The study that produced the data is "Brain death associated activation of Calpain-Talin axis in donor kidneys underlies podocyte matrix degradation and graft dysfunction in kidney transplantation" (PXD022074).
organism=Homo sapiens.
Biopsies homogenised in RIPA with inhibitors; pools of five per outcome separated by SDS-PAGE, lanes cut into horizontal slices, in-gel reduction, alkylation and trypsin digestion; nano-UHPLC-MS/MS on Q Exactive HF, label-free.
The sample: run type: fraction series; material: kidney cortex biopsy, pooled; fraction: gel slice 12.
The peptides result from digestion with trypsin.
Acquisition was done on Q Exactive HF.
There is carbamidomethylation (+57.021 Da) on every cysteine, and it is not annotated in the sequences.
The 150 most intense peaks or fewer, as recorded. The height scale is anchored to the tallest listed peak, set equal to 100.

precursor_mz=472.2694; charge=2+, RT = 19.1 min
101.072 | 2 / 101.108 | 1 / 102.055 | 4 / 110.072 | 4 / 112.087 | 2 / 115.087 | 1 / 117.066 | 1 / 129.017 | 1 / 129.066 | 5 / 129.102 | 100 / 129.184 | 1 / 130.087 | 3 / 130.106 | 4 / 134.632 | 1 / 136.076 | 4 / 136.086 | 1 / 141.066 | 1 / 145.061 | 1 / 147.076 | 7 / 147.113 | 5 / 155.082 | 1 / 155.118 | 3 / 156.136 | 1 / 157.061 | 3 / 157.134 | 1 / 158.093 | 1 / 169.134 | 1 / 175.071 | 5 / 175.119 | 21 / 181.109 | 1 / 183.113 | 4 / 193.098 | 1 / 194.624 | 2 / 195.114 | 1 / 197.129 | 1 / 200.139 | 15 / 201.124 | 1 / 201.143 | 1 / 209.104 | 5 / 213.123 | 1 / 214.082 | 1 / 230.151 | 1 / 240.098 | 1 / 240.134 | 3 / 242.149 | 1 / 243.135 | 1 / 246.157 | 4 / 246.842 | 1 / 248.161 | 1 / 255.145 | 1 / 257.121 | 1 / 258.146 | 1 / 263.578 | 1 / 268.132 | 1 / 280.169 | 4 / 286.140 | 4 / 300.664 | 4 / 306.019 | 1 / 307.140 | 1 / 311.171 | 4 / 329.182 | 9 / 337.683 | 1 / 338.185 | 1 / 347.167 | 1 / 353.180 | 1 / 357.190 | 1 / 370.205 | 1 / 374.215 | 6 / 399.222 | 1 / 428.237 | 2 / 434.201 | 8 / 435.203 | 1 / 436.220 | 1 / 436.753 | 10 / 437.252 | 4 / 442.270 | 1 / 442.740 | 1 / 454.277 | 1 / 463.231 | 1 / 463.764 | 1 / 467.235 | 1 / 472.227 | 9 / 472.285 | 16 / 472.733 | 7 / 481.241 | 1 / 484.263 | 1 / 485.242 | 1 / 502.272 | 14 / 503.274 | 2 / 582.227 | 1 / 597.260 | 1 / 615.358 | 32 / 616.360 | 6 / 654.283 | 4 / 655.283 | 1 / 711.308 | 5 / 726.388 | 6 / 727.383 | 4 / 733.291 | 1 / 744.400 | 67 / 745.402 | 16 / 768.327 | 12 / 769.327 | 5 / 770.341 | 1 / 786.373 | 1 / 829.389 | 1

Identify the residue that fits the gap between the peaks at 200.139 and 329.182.
For a gap of 129.043, the match is glutamate (E), with residue mass 129.043.

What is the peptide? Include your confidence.
AKELQQAR [confident, 99%]

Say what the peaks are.
101.072: imm(Q), 101.108: imm(K), 102.055: imm(E), 112.087: imm(R-NH3), 158.093: y1-NH3, 175.119: y1, 183.113: b2-NH3, 200.139: b2, 201.143: b2 M+1, 213.123: b4-NH3²⁺, 230.151: int KE-CO, 240.134: int KE-H2O, 242.149: int LQ, 243.135: int EL, 246.157: y2, 258.146: int KE, 311.171: b3-H2O, 329.182: b3, 357.190: y3-NH3, 374.215: y3, 428.237: y7-NH3²⁺, 436.753: y7²⁺, 437.252: y7²⁺ M+1, 442.270: b4, 484.263: y4-H2O, 485.242: y4-NH3, 502.272: y4, 503.274: y4 M+1, 615.358: y5, 616.360: y5 M+1, 726.388: y6-H2O, 744.400: y6, 745.402: y6 M+1

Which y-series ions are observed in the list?
y1, y2, y3, y4, y5, y6 and y7.

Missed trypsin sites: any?
Missed cleavages: 1; C-terminal to K2.